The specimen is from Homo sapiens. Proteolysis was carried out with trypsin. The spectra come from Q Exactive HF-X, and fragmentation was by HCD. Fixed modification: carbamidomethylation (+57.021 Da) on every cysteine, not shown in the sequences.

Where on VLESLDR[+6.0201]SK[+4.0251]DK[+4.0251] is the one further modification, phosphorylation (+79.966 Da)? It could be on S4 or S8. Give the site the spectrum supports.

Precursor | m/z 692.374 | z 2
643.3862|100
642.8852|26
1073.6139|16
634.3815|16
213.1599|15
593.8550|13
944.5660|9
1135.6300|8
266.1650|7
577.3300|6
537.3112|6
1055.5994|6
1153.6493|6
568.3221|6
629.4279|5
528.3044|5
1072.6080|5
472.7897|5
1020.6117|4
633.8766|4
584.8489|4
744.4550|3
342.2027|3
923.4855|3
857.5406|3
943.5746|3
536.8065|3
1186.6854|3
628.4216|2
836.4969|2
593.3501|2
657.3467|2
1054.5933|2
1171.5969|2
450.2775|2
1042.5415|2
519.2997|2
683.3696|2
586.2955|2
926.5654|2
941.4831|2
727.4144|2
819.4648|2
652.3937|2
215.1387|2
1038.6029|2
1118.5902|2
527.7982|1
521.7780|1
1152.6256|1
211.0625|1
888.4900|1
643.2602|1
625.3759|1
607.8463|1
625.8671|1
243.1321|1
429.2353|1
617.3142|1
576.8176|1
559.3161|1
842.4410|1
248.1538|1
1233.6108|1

A modification at S8 accounts for b6 at 657.3467, y5 at 727.4144 and b7 at 819.4648, whereas one at S4 does not. VLESLDR[+6.0201]S[+79.9663]K[+4.0251]DK[+4.0251], with S8 as the site.

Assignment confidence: almost certain
Interpreted peaks: {"213.1599": "b2", "215.1387": "LE-CO internal", "243.1321": "LE internal", "248.1538": "y2-H2O", "266.1650": "y2", "342.2027": "b3", "429.2353": "b4", "472.7897": "y8-H3PO4²⁺", "521.7780": "y8²⁺", "537.3112": "y9-H3PO4²⁺", "568.3221": "b10-H3PO4²⁺", "586.2955": "y9²⁺", "593.8550": "y10-H3PO4²⁺", "617.3142": "b10²⁺", "629.4279": "y5-H3PO4", "643.3862": "prec-H3PO4²⁺", "657.3467": "b6", "683.3696": "prec-H2O²⁺", "727.4144": "y5", "744.4550": "y6-H3PO4", "819.4648": "b7", "842.4410": "y6", "857.5406": "y7-H3PO4", "888.4900": "b8-H3PO4", "944.5660": "y8-H3PO4", "1020.6117": "b9-H3PO4", "1042.5415": "y8", "1073.6139": "y9-H3PO4", "1118.5902": "b9", "1135.6300": "b10-H3PO4", "1171.5969": "y9", "1186.6854": "y10-H3PO4", "1233.6108": "b10"}